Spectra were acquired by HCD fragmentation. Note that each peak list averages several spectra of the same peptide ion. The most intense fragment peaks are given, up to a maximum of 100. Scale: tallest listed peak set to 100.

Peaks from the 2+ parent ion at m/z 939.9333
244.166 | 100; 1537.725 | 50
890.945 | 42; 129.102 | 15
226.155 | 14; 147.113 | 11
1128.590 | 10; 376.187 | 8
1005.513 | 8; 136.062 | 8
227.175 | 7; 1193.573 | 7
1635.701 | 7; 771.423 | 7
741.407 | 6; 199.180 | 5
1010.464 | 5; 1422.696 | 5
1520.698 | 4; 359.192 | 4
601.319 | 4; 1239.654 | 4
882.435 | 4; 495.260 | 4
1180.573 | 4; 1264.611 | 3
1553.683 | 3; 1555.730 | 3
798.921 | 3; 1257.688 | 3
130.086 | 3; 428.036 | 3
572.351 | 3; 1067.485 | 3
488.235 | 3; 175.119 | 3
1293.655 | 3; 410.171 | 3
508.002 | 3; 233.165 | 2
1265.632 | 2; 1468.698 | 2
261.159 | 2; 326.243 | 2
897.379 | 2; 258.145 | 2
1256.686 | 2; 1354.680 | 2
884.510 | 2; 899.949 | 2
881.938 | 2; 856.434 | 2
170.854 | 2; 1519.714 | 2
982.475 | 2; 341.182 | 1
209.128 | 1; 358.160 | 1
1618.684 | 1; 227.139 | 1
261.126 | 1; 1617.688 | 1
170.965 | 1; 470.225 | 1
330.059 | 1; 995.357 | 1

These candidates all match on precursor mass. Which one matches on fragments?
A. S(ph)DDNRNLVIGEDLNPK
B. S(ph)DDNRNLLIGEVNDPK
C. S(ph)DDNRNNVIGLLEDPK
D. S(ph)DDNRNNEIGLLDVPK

Pick C, S(ph)DDNRNNVIGLLEDPK. b and y ions matched in the spectrum: 6 for A, 8 for B, 12 for C and 6 for D.

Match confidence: almost certain
Marked peaks:
244.166	y2
1537.725	b14-H3PO4
890.945	p-H3PO4++
129.102	y1-H2O
226.155	y2-H2O
147.113	y1
227.175	internal-LL
1635.701	b14
771.423	y7
741.407	y13++
199.180	internal-LL-CO
1010.464	b9-H3PO4
1422.696	b13-H3PO4
359.192	y3
601.319	y5
1180.573	b11-H3PO4
798.921	y14++
130.086	y1-NH3
1067.485	b10-H3PO4
488.235	y4
1293.655	b12-H3PO4
897.379	b8-H3PO4
884.510	y8
856.434	y15++
341.182	y3-H2O
358.160	internal-LED
1618.684	b14-NH3
227.139	y2-NH3
1617.688	b14-H2O
470.225	y4-H2O
995.357	b8